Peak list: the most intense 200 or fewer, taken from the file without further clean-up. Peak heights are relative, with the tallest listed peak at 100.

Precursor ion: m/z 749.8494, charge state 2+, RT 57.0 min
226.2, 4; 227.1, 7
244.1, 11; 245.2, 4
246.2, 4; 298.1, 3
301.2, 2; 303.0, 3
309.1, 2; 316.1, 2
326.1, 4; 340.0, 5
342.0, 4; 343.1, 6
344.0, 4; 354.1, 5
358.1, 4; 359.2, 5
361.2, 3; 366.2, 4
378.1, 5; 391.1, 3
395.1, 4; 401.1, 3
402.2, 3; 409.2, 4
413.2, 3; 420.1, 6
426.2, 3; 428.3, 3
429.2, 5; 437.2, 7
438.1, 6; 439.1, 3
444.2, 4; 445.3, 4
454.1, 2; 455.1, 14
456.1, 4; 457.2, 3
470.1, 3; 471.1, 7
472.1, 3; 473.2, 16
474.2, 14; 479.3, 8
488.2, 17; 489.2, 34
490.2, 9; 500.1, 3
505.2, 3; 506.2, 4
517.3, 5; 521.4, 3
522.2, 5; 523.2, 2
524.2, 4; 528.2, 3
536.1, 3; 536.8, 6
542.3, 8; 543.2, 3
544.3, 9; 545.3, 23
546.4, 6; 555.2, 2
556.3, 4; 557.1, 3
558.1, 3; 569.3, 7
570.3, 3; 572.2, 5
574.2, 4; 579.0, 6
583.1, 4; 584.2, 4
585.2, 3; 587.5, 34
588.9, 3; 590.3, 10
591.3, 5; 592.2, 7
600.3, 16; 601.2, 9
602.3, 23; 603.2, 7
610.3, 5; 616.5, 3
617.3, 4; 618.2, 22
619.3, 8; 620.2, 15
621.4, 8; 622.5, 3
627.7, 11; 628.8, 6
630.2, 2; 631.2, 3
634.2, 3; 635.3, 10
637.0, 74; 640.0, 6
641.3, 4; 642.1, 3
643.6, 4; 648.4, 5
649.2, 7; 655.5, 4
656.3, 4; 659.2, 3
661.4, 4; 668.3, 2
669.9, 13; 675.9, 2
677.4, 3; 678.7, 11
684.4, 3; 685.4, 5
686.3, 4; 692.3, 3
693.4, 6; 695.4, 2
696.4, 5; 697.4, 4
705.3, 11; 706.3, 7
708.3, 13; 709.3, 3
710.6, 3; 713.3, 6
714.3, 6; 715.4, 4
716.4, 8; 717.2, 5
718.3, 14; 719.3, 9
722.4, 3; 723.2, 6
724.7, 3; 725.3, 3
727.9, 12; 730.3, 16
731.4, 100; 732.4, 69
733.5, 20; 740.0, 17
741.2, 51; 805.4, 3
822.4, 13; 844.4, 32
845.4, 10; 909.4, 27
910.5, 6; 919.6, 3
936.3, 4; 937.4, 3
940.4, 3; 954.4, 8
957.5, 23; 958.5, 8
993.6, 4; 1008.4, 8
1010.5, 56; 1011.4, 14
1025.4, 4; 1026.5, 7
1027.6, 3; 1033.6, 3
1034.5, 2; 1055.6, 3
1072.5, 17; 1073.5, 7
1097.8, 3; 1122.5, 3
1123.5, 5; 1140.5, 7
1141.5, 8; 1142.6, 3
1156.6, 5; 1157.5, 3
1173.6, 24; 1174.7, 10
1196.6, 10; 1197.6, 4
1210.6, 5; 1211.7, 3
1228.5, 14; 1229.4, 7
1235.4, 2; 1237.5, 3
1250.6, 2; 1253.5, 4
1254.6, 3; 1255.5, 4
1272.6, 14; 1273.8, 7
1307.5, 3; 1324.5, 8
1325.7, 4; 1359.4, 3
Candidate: AAQSMTSNYADLAR (confidence 0.99)
Mods: none
Theoretical neutral mass: 1497.6882 Da
Precursor error: -2.6 ppm
Bond coverage: 12 of 13
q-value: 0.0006
Protein match: Cystine transport system substrate-binding protein (HNR31_001543, A0A7V9Z645)
Position in protein: 157-170
Stretches of unproven order: none
Assignments: y(2) = 246.2 | b(4) = 358.1 | y(3) = 359.2 | y(8)++ = 455.1 | y(4) = 474.2 | b(5) = 489.2 | b(5) M+1 = 490.2 | y(5) = 545.3 | y(5) M+1 = 546.4 | b(6)-H2O = 572.2 | b(6) = 590.3 | b(6) M+1 = 591.3 | y(12)-H2O++ = 669.9 | y(12)++ = 678.7 | y(6) = 708.3 | y(6) M+1 = 709.3 | parent-H2O++ = 741.2 | y(7)-NH3 = 805.4 | y(7) = 822.4 | y(8) = 909.4 | y(8) M+1 = 910.5 | b(9)-H2O = 936.3 | b(9) = 954.4 | b(10)-NH3 = 1008.4 | y(9) = 1010.5 | y(9) M+1 = 1011.4 | b(10) = 1025.4 | b(11)-H2O = 1122.5 | b(11) = 1140.5 | y(10) = 1141.5 | y(10) M+1 = 1142.6 | y(11)-H2O = 1210.6 | y(11)-H2O M+1 = 1211.7 | y(11) = 1228.5 | y(11) M+1 = 1229.4 | b(12) = 1253.5 | b(12) M+1 = 1254.6 | b(13) = 1324.5

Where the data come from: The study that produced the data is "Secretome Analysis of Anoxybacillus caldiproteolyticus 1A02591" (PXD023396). The analysed material came from Thermaerobacillus caldiproteolyticus. Conditions of this sample: strain: 1A02591; material: culture supernatant (secretome); medium: casein medium (0.3% casein, 0.2% yeast extract, artificial seawater, pH 7.5); time: 12 h growth at 55°C; extract: TCA/acetone precipitated proteins, trypsin digest; genome: JAEILW000000000. Digestion protease: trypsin. Measured on LTQ Orbitrap Elite (CID). The fragment scans are low resolution (about ±0.5 m/z).